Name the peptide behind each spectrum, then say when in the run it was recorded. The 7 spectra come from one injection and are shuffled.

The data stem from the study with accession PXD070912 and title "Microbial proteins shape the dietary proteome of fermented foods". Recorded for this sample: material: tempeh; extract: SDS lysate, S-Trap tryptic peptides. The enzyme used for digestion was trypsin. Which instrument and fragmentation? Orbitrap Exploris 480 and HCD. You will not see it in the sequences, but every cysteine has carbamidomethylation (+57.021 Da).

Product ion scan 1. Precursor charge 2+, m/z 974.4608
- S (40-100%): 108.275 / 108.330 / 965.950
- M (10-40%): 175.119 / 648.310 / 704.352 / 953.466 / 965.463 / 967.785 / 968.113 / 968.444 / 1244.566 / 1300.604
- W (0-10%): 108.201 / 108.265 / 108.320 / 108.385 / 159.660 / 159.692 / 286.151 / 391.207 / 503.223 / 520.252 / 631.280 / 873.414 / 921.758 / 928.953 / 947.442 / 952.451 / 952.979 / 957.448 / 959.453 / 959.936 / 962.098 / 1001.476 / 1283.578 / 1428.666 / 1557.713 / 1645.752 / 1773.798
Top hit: SFREQPQQNECQIQR
ID confidence: confident
Fragment assignments:
* 175.12 = y1
* 286.15 = y2-NH3
* 391.21 = b3
* 503.22 = b4-NH3
* 520.25 = b4
* 631.28 = b5-NH3
* 648.31 = b5
* 704.35 = y5
* 873.41 = b7
* 947.44 = y7
* 965.46 = prec-H2O++
* 965.95 = prec-NH3++
* 1001.48 = b8
* 1244.57 = b10
* 1283.58 = y10-NH3
* 1300.60 = y10
* 1428.67 = y11
* 1557.71 = y12
* 1645.75 = b13
* 1773.80 = b14
Retention time: 38.0 min

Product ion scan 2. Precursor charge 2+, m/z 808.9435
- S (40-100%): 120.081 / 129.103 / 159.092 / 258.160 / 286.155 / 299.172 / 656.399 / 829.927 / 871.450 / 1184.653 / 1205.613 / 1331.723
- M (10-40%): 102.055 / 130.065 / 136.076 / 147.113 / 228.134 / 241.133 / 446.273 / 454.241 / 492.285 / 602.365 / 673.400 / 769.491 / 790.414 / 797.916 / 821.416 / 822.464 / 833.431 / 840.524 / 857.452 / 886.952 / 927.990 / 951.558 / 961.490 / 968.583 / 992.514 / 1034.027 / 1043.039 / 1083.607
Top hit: WVFTDQALPADLIK
ID confidence: confident
Fragment assignments:
* 120.08 = F immonium
* 129.10 = y1-H2O
* 147.11 = y1
* 159.09 = W immonium
* 258.16 = a2
* 286.16 = b2
* 656.40 = y6
* 840.52 = y8
* 951.56 = y9-NH3
* 968.58 = y9
* 1083.61 = y10
* 1184.65 = y11
* 1331.72 = y12
Retention time: 101.9 min

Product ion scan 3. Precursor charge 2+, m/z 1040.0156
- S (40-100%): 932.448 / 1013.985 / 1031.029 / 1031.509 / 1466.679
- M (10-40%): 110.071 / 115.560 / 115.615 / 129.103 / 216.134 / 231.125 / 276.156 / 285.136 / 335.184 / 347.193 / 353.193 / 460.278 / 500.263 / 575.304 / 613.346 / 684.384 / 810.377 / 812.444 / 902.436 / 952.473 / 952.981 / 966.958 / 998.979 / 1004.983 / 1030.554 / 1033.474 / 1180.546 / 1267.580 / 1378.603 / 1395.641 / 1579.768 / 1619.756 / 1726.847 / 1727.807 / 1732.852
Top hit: SKHFLAQSFNTNEDIAEK
ID confidence: confident
Fragment assignments:
* 110.07 = H immonium
* 129.10 = y1-H2O
* 216.13 = b2
* 276.16 = y2
* 285.14 = internal HF
* 335.18 = b3-H2O
* 347.19 = y3
* 353.19 = b3
* 460.28 = y4
* 500.26 = b4
* 575.30 = y5
* 613.35 = b5
* 684.38 = b6
* 810.38 = b14++
* 812.44 = b7
* 902.44 = b16++
* 932.45 = y16++
* 966.96 = b17++
* 1031.51 = prec-NH3++
* 1033.47 = y9
* 1180.55 = y10
* 1267.58 = y11
* 1378.60 = y12-NH3
* 1395.64 = y12
* 1466.68 = y13
* 1579.77 = y14
* 1619.76 = b14
* 1726.85 = y15
* 1732.85 = b15
Retention time: 50.3 min

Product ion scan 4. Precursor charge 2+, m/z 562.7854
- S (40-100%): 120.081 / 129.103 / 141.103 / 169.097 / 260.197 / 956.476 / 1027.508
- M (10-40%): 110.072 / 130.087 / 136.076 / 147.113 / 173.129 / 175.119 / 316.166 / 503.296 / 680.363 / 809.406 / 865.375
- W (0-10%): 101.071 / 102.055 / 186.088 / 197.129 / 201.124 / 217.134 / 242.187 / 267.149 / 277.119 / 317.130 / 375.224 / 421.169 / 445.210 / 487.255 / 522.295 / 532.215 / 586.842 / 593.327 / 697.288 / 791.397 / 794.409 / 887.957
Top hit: PAFESAFDLK
ID confidence: confident
Fragment assignments:
* 102.06 = E immonium
* 120.08 = F immonium
* 129.10 = y1-H2O
* 130.09 = y1-NH3
* 141.10 = a2
* 147.11 = y1
* 169.10 = b2
* 242.19 = y2-H2O
* 260.20 = y2
* 277.12 = internal FE
* 316.17 = b3
* 375.22 = y3
* 445.21 = b4
* 522.30 = y4
* 593.33 = y5
* 680.36 = y6
* 791.40 = y7-H2O
* 809.41 = y7
* 865.38 = b8
* 956.48 = y8
* 1027.51 = y9
Retention time: 102.9 min

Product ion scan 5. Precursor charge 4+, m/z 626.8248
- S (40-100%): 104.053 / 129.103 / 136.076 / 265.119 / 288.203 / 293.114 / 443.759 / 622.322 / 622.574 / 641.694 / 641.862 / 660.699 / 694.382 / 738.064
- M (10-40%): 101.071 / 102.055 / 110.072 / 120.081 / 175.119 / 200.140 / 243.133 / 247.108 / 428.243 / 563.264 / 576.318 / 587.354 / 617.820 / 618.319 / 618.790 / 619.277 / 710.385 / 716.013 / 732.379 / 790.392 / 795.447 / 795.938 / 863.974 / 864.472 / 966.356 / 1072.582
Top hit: EYMTGPVHGIHPLAN[Deamidated]GGGKGLELR
ID confidence: fairly confident
Fragment assignments:
* 102.06 = a1
* 104.05 = M immonium
* 110.07 = H immonium
* 136.08 = Y immonium
* 175.12 = y1
* 243.13 = internal LE
* 265.12 = a2
* 288.20 = y2
* 293.11 = b2
* 428.24 = y13+++
* 443.76 = y9++
* 576.32 = y17+++
* 587.35 = y5
* 622.32 = prec-H2O++++
* 622.57 = prec-NH3++++
* 641.69 = y19+++
* 641.86 = y13++
* 660.70 = y20+++
* 694.38 = y21+++
* 710.39 = y14++
* 738.06 = y22+++
* 795.45 = y16++
* 863.97 = y17++
* 864.47 = y17++ 13C
* 1072.58 = y11
Retention time: 61.7 min

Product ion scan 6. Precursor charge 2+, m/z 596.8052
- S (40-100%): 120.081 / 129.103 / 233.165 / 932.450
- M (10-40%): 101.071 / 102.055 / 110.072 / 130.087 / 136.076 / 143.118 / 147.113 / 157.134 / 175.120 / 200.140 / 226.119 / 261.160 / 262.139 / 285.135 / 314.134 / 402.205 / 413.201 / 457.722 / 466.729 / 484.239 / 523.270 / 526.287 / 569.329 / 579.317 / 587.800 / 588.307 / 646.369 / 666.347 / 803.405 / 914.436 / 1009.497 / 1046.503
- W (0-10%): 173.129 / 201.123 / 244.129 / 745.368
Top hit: FLEHAFSVDK
ID confidence: confident
Fragment assignments:
* 102.06 = E immonium
* 110.07 = H immonium
* 120.08 = F immonium
* 129.10 = y1-H2O
* 130.09 = y1-NH3
* 147.11 = y1
* 233.17 = a2
* 244.13 = y2-H2O
* 261.16 = b2
* 262.14 = y2
* 402.21 = y7++
* 457.72 = y8-H2O++
* 466.73 = y8++
* 523.27 = y9++
* 587.80 = prec-H2O++
* 666.35 = y6
* 745.37 = b6
* 803.41 = y7
* 914.44 = y8-H2O
* 932.45 = y8
* 1046.50 = b9
Retention time: 55.6 min

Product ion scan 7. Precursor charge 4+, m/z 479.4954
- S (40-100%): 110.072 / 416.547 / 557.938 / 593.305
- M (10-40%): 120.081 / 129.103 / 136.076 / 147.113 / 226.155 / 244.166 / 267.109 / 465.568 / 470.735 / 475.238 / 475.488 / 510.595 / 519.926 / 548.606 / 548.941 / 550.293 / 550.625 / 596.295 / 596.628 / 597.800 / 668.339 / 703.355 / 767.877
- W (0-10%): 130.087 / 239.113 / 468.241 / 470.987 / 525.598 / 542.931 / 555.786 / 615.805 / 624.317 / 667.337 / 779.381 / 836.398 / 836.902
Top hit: HENIARPSRADFYNPK
ID confidence: confident
Fragment assignments:
* 110.07 = H immonium
* 120.08 = F immonium
* 129.10 = y1-H2O
* 130.09 = y1-NH3
* 136.08 = Y immonium
* 147.11 = y1
* 226.16 = y2-H2O
* 239.11 = a2
* 244.17 = y2
* 267.11 = b2
* 416.55 = b11+++
* 465.57 = b12+++
* 475.24 = prec-NH3++++
* 475.49 = prec-NH3++++ 13C
* 519.93 = b13+++
* 550.29 = y14+++
* 550.63 = y14+++ 13C
* 557.94 = b14+++
* 593.31 = y15+++
* 597.80 = y10++
* 615.81 = b11-NH3++
* 624.32 = b11++
* 667.34 = y11-NH3++
* 668.34 = y5
* 779.38 = b13++
* 836.40 = b14++
* 836.90 = b14++ 13C
Retention time: 43.1 min